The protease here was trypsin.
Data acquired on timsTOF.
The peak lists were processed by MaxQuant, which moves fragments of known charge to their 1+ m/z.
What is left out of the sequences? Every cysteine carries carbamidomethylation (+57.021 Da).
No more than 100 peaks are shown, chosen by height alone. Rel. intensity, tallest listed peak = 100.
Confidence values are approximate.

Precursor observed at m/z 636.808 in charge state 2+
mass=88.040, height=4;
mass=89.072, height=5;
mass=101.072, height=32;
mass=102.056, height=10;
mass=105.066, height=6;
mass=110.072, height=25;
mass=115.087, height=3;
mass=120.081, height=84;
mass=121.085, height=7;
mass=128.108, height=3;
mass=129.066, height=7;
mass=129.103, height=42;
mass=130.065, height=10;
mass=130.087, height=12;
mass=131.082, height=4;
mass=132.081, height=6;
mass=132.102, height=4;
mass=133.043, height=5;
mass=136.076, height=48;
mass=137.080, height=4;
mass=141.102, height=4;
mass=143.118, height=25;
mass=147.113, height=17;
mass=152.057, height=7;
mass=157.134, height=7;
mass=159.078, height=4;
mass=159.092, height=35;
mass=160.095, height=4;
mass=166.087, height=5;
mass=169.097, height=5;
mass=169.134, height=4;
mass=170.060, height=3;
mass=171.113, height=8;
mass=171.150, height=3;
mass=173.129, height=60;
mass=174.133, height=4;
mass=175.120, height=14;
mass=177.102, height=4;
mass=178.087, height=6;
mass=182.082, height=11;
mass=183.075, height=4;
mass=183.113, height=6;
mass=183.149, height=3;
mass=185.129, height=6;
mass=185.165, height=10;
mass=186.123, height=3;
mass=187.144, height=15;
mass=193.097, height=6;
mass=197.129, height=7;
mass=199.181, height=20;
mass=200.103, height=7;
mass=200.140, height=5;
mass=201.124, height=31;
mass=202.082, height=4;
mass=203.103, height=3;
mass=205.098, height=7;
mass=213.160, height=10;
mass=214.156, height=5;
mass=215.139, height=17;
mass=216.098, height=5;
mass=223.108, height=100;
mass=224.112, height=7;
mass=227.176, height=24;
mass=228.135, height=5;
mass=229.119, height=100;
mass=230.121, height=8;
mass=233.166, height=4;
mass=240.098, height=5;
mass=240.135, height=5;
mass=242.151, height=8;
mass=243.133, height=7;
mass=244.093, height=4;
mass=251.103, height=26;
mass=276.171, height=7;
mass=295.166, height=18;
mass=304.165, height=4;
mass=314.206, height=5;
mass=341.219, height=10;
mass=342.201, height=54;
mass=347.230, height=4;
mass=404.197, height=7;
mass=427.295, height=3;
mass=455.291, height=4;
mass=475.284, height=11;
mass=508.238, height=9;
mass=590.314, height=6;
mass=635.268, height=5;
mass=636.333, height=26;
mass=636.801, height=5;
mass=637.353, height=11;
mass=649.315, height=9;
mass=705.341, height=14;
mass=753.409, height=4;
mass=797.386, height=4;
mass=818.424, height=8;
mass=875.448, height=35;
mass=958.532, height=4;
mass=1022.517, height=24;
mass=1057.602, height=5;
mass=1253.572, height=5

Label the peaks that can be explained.
* 147.113 = y1
* 347.230 = y3
* 475.284 = y4
* 590.314 = y5
* 705.341 = y6
* 818.424 = y7
* 875.448 = y8
* 1022.517 = y9
* 251.103 = b2
* 129.103 = y1-H2O
* 130.087 = y1-NH3
* 223.108 = a2
* 88.040 = Imm-D
* 101.072 = Imm-Q
* 120.081 = Imm-F
* 136.076 = Imm-Y
* 121.085 = Imm-F isotope
* 137.080 = Imm-Y isotope
* 224.112 = a2 isotope

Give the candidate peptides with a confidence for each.
SYFGLDDQSIK
Est. probability: 0.99

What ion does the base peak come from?
For m/z 223.108, the assignment is a2: the first 2 residues (SY), charge 1+, minus CO.

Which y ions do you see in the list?
y1, y3, y4, y5, y6, y7, y8 and y9.

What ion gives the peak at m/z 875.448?
The ion at m/z 875.448 is y8, corresponding to the last 8 residues (GLDDQSIK), charge 1+.

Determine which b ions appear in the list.
b2.